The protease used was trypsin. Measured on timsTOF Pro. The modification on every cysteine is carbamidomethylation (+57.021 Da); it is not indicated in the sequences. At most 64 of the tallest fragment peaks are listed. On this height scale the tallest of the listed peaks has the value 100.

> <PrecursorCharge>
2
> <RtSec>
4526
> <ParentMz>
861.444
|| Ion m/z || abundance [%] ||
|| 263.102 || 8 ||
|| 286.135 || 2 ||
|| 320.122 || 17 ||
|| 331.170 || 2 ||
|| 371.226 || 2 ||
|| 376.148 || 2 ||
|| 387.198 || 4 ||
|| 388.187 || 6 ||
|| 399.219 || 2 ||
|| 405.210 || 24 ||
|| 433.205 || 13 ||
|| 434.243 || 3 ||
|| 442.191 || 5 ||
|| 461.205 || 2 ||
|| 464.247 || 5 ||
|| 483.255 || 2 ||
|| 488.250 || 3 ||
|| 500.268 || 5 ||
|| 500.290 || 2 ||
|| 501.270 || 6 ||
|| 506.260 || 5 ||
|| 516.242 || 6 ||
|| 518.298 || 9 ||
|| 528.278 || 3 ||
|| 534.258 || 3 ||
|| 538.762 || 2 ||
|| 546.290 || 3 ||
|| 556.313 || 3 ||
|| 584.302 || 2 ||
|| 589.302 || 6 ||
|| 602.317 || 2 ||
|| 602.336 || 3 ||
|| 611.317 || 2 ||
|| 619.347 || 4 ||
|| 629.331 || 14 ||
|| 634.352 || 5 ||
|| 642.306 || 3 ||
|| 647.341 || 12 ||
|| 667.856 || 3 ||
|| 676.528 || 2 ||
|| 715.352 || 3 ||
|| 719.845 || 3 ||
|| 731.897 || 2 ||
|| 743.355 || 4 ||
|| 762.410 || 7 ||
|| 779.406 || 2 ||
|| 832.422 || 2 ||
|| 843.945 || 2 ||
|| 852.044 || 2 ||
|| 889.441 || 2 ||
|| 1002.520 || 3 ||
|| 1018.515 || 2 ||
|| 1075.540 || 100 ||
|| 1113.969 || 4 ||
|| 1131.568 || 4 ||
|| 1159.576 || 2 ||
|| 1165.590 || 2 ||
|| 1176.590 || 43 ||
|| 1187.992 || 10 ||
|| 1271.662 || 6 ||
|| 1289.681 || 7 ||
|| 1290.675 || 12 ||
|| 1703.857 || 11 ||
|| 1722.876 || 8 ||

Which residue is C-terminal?
K = lysine.

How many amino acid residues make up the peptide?
The peptide is 15 residues long.

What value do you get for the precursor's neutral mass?
1720.873 Da, i.e. (m/z − 1.00728) × 2.

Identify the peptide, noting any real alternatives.
FDGLLTPSEQSLTWK (0.99)

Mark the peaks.
- y3, 434.243
- y5, 634.352
- y6, 762.410
- y9, 1075.540
- y10, 1176.590
- y11, 1289.681
- b2, 263.102
- b3, 320.122
- b4, 433.205
- b5, 546.290
- b6, 647.341
- y10-NH3, 1159.576
- y11-H2O, 1271.662
- y14-NH3++, 779.406
- b5-H2O, 528.278
- b6-H2O, 629.331
- a4, 405.210
- a5, 518.298
- a6, 619.347
- internal-PSEQ, 442.191
- internal-SLTW, 488.250
- internal-PSEQSL, 642.306

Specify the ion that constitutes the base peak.
The ion y9 gives the peak at m/z 1075.540; it corresponds to the last 9 residues (PSEQSLTWK), charge 1+.

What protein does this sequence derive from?
Apolipoprotein B (apoba, A0A8C7U722, Oncorhynchus mykiss), residues 1912 to 1926 (other genes whose proteins hold it: 3).

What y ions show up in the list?
y3, y5, y6, y9, y10 and y11.